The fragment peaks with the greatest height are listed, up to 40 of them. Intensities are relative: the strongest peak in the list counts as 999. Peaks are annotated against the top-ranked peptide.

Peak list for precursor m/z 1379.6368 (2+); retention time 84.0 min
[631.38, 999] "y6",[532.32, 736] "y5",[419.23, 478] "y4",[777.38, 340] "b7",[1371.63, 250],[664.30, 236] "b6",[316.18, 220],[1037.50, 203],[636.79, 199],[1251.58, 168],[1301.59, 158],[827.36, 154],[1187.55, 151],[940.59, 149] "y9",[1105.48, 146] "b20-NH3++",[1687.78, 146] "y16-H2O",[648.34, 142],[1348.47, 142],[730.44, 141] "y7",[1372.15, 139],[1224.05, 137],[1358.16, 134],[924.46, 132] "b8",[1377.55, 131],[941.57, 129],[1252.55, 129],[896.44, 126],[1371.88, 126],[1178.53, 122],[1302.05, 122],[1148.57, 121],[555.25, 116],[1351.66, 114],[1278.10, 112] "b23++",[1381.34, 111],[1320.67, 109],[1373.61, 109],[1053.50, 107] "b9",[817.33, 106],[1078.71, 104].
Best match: SAVEYNIFEGM(ox)EC(triox)HGSPLVVISQGK
Estimated confidence: 0.35
Observed mass: 2757.259 Da

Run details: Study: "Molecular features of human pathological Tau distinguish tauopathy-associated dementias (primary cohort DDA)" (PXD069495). Sampled organism(s): Homo sapiens. Sample details: material: cerebral cortex; clinical group: chronic traumatic encephalopathy; extract: sarkosyl-insoluble fraction. Digested with trypsin. Acquisition was done on timsTOF Pro.